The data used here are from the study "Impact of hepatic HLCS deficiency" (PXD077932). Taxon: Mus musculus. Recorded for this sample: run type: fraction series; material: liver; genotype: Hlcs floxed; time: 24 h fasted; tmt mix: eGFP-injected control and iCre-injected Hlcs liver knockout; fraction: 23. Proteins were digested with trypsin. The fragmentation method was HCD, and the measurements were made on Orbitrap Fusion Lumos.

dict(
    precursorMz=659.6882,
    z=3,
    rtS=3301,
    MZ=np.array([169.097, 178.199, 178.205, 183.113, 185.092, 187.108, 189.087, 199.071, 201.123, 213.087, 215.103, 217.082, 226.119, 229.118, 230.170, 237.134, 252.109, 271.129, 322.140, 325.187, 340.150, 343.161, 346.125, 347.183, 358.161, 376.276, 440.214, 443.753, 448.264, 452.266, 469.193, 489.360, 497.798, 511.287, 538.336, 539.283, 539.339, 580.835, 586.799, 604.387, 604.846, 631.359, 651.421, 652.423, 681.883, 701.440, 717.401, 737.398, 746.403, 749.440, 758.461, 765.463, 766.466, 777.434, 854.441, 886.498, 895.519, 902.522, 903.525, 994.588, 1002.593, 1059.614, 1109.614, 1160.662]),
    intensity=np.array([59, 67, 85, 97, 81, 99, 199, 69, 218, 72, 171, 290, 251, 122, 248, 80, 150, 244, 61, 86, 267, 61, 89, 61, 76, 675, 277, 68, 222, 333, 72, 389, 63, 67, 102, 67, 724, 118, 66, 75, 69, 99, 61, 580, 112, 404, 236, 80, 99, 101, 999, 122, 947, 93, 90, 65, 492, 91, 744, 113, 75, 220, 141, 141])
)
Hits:
- VDIDTPQVDVHGPDLK[TMT6plex] (99%)
Modified residues: a TMT 6/10/11-plex tag on K16; Formula: C84[13C]4H142N21[15N]O29; Monoisotopic mass: 1976.0418 Da; Precursor mass error: +0.5 ppm; Share of listed intensity explained: 38%; Bonds covered: 11 of 15; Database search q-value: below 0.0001; Protein: AHNAK nucleoprotein (Ahnak, E9Q616); Protein positions: 732-747; Taxon: Mus musculus; Measured neutral mass: 1976.043 Da
What each peak is: {"187.108": "a2", "215.103": "b2", "230.170": "intact tag", "325.187": "internal-PQV", "343.161": "internal-QVD", "376.276": "y1", "440.214": "internal-PQVD", "448.264": "y6++", "489.360": "y2", "497.798": "y7++", "539.283": "internal-PQVDV", "604.387": "y3", "604.846": "y9++", "701.440": "y4", "717.401": "y11++", "758.461": "y5", "895.519": "y6", "994.588": "y7", "1109.614": "y8"}